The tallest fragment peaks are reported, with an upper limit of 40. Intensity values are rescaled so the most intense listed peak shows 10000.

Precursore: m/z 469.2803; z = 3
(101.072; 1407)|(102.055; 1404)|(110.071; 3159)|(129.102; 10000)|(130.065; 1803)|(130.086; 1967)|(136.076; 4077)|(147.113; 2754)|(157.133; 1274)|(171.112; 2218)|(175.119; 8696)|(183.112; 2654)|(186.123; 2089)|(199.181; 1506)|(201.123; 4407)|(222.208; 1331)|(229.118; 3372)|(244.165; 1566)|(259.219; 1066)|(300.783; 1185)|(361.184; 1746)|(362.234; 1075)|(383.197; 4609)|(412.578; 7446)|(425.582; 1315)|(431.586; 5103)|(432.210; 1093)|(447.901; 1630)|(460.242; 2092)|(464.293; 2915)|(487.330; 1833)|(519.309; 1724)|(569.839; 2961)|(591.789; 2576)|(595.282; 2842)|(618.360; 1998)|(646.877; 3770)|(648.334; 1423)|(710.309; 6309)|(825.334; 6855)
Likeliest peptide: LGPTGKEVHALKR
Probability: 99%
Mods: none; Mass error: -0.8 ppm; Backbone bonds with an ion: 7 of 12; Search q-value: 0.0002
Identified fragments: immonium E 102.055, immonium H 110.071, b2 171.112, y1 175.119, y6^2 362.234, y11^3 412.578, y12^3 431.586, y4 487.330, y9^2 519.309, y10^2 569.839, y11^2 618.360, y12^2 646.877

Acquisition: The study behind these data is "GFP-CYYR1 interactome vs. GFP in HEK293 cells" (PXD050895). Sampled organism(s): Homo sapiens. Sample conditions: strain: HEK293; material: cell lysate; extract: GFP-Trap affinity pull-down. The proteins had been digested by trypsin. Measured on Q Exactive HF-X (HCD).